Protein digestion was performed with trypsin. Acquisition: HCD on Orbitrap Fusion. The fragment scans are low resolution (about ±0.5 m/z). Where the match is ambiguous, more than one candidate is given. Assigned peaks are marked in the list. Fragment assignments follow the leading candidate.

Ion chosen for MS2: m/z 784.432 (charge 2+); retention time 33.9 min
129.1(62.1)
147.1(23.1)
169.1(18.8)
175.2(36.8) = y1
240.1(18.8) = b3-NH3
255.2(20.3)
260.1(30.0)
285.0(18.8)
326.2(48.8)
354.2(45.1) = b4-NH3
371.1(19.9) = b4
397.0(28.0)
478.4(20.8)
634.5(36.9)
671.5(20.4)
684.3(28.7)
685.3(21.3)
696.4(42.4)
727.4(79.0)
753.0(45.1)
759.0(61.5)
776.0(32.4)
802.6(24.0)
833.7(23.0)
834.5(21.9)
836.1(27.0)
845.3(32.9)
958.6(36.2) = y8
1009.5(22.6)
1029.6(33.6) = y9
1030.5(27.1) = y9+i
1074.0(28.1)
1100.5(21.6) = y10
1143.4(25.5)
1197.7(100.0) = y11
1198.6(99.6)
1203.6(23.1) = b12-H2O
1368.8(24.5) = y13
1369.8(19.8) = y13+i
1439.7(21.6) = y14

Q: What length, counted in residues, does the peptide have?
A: 15 amino acid residues.

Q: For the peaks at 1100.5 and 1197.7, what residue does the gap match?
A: Gap 97.2: proline (P), residue mass 97.1.

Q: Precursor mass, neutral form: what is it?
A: The m/z less the proton mass (1.00728), all multiplied by 2, is 1566.849 Da.

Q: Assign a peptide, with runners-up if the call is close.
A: KAGNPAAQLLEQTAR
How sure: almost certain

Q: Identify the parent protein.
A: Dynactin subunit 1 (dctn1, Q6PCJ1), residues 1131 to 1145; number of other genes with the same peptide: 3.

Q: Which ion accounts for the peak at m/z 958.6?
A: The identity of the m/z 958.6 peak is y8: the last 8 residues (QLLEQTAR), charge 1+.